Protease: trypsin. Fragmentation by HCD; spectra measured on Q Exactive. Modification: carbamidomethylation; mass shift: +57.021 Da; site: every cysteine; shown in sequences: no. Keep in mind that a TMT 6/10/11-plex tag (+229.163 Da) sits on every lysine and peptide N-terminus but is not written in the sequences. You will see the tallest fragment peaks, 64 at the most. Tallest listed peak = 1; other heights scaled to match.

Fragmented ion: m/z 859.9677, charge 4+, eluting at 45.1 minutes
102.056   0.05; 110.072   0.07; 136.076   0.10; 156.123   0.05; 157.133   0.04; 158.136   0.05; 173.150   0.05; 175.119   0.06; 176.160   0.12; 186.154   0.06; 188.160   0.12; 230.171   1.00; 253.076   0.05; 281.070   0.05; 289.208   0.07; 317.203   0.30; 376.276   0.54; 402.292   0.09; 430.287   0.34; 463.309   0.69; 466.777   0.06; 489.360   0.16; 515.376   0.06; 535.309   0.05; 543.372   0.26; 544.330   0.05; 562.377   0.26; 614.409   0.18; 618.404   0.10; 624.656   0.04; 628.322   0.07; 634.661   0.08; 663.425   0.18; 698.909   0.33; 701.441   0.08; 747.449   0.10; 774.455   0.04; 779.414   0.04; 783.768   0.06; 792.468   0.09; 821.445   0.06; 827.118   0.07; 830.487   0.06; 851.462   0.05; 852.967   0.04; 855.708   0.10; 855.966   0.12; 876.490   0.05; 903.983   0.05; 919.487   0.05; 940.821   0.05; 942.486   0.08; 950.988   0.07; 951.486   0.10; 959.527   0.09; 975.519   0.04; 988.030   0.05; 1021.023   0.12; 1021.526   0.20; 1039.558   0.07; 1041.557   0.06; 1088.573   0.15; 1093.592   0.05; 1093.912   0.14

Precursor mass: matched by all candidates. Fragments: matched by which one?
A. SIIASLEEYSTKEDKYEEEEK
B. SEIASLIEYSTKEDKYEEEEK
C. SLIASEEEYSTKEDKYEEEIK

The answer is C. Matching b and y ions: 6 for A, 3 for B and 17 for C.

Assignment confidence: 99%
Fragment matches: immonium E at 102.056 | immonium Y at 136.076 | tag ion at 230.171 | a1 at 289.208 | b1 at 317.203 | y1 at 376.276 | a2 at 402.292 | b2 at 430.287 | y2 at 489.360 | a3 at 515.376 | b3 at 543.372 | b4 at 614.409 | y3 at 618.404 | y7 2+ at 698.909 | b5 at 701.441 | y4 at 747.449 | internal-KYEE at 779.414 | y13 3+ at 783.768 | b6 at 830.487 | p-NH3 4+ at 855.708 | p-NH3 4+ isotope at 855.966 | y5 at 876.490 | b7 at 959.527 | b14 2+ at 1021.023 | b14 2+ isotope at 1021.526 | y6 at 1039.558 | b8 at 1088.573